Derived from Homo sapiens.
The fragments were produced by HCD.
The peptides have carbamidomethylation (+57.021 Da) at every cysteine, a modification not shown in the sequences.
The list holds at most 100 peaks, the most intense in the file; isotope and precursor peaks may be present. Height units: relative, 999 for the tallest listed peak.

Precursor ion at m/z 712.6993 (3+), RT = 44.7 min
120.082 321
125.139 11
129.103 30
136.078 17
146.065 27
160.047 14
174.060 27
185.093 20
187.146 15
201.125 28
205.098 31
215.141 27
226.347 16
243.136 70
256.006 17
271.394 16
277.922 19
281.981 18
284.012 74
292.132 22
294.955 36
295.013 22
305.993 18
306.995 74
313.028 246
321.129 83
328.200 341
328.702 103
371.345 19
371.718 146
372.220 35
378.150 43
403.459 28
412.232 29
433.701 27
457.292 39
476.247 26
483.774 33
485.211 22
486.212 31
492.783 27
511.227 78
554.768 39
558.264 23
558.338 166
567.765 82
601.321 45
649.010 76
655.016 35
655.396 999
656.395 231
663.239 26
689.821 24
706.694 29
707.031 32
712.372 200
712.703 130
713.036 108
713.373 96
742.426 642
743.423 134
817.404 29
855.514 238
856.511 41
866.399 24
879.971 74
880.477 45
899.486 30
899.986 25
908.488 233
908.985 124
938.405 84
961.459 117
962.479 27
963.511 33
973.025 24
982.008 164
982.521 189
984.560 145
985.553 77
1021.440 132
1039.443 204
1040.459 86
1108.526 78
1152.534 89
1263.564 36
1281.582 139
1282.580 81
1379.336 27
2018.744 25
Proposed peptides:
1) [Acetyl]-MFGSSEKETIELSPTGRPK | 99%
Mods: acetylation on the N-terminus | Theoretical neutral mass: 2135.0569 Da | Precursor error: +9.0 ppm | Intensity explained: 77% | Backbone bonds with an ion: 11 of 18 | Protein match: Lymphoid-specific helicase (HELLS, Q9NRZ9) | Precursor neutral mass: 2135.076 Da | Stretches of unproven order: S4-E8, G16-K19
Fragment assignments: 120.08 imm. F; 129.10 y(1)-H2O; 146.07 a(1); 174.06 b(1); 185.09 internal SP; 187.15 internal TI-CO; 201.13 internal LS; 205.10 internal FG; 215.14 internal TI; 243.14 internal IE; 292.13 internal FGS; 321.13 b(2); 328.20 y(6) 2+; 328.70 y(6) 2+ isotope; 371.72 y(7) 2+; 372.22 y(7) 2+ isotope; 378.15 b(3); 412.23 internal PTGR; 457.29 y(4); 483.77 y(9)-H2O 2+; 492.78 y(9) 2+; 511.23 b(9)-H2O 2+; 558.34 y(5); 567.77 b(10)-H2O 2+; 655.02 y(18) 3+; 655.40 y(6); 656.40 y(6) isotope; 663.24 b(6)-H2O; 706.69 precursor-H2O 3+; 707.03 precursor-H2O 3+ isotope; 712.70 precursor 3+; 713.04 precursor 3+ isotope; 713.37 precursor 3+ 2nd isotope; 742.43 y(7); 743.42 y(7) isotope; 855.51 y(8); 856.51 y(8) isotope; 879.97 y(16) 2+; 880.48 y(16) 2+ isotope; 899.49 y(17)-H2O 2+; 899.99 y(17)-H2O 2+ isotope; 908.49 y(17) 2+; 908.99 y(17) 2+ isotope; 938.41 b(8); 973.03 y(18)-H2O 2+; 982.01 y(18) 2+; 984.56 y(9); 1021.44 b(9)-H2O; 1039.44 b(9); 1152.53 b(10); 1263.56 b(11)-H2O; 1281.58 b(11); 1282.58 b(11) isotope